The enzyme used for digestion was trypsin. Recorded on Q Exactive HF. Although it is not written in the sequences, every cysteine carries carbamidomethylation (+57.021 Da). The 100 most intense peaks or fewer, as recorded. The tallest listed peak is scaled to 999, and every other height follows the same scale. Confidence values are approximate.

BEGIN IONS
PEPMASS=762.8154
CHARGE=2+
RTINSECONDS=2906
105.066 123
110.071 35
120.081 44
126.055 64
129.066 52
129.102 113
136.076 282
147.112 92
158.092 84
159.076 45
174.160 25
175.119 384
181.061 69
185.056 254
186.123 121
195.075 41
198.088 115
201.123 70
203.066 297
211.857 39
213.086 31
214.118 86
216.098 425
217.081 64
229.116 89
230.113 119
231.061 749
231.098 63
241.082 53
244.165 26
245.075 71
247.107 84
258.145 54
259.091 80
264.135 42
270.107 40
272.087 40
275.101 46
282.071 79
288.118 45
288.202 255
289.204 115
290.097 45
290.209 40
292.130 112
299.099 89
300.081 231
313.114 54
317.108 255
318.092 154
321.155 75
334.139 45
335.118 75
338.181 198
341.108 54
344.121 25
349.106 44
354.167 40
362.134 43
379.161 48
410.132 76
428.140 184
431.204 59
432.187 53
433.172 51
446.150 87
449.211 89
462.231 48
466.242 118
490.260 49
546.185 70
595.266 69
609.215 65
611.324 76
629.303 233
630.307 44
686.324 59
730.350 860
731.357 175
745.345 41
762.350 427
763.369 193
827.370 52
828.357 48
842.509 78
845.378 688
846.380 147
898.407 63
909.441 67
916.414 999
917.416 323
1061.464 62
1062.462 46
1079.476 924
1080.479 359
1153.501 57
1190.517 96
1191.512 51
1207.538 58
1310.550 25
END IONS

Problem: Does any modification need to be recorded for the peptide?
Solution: No.

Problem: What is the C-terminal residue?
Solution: Arginine [R].

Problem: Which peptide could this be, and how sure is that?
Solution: DDSQYADTYQYR [firm]

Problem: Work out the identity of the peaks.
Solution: 136.076 imm Y, 158.092 y1-NH3, 175.119 y1, 198.088 internal-SQ-H2O, 203.066 a2, 216.098 internal-SQ, 217.081 internal-DT, 231.061 b2, 264.135 internal-QY-CO, 270.107 internal-ADT-H2O, 288.118 internal-ADT, 290.097 a3, 292.130 internal-QY, 300.081 b3-H2O, 318.092 b3, 321.155 y2-NH3, 338.181 y2, 379.161 internal-SQY, 428.140 b4-H2O, 446.150 b4, 449.211 y3-NH3, 466.242 y3, 595.266 y9-H2O 2+, 609.215 b5, 629.303 y4, 630.307 y4 isotope, 730.350 y5, 731.357 y5 isotope, 827.370 y6-H2O, 828.357 y6-NH3, 845.378 y6, 846.380 y6 isotope, 898.407 y7-H2O, 916.414 y7, 917.416 y7 isotope, 1061.464 y8-H2O, 1062.462 y8-H2O isotope, 1079.476 y8, 1080.479 y8 isotope, 1190.517 y9-NH3, 1191.512 y9-NH3 isotope, 1207.538 y9

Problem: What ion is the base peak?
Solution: The peak at m/z 916.414 belongs to y7, i.e. the last 7 residues (ADTYQYR), charge 1+.

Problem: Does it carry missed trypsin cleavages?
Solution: Missed cleavages: none.